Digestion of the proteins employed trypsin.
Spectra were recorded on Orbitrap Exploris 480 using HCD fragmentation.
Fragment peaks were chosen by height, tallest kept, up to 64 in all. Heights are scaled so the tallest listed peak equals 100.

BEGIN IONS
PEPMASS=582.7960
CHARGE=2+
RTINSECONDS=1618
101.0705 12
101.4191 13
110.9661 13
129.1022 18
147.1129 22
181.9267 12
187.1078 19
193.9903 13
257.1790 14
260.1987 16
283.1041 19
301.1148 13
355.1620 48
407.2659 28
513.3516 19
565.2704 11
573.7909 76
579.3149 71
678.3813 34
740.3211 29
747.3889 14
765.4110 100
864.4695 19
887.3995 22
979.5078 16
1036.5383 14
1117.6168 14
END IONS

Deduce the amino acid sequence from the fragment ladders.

From precursor m/z 582.7960 and charge 2+, the neutral mass comes to 1163.577 Da.

The y series is read from the C-terminus and starts from water plus a proton (19.018):
y1 147.1129: +128.0951 = K
y2 260.1987: +113.0858 = L/I
y3 407.2659: +147.0672 = F
y5 579.3149: +172.0490 = tentatively D + G, order unknown
y6 678.3813: +99.0664 = V
y7 765.4110: +87.0297 = S
y8 864.4695: +99.0585 = V
y9 979.5078: +115.0383 = D
y10 1036.5383: +57.0305 = G
From the last y ion to the whole peptide (MH+): 128.05 = Q

From these steps alone: QGDVSV[172.0490 Da]FLK. L is written for L/I.

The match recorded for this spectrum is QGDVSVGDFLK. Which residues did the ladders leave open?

172.0490: GD, 172.048 by calculation
Total: 1163.582 Da calculated, 1163.577 Da from the precursor.

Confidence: 99%
Matched peaks:
ion	m/z
a1	101.07
y1-H2O	129.10
y1	147.11
internal VS	187.11
y2	260.20
b3-H2O	283.10
b3	301.11
y3	407.27
prec-H2O(2+)	573.79
y5	579.31
y6	678.38
b8-H2O	740.32
y7	765.41
y8	864.47
b9-H2O	887.40
y9	979.51
y10	1036.54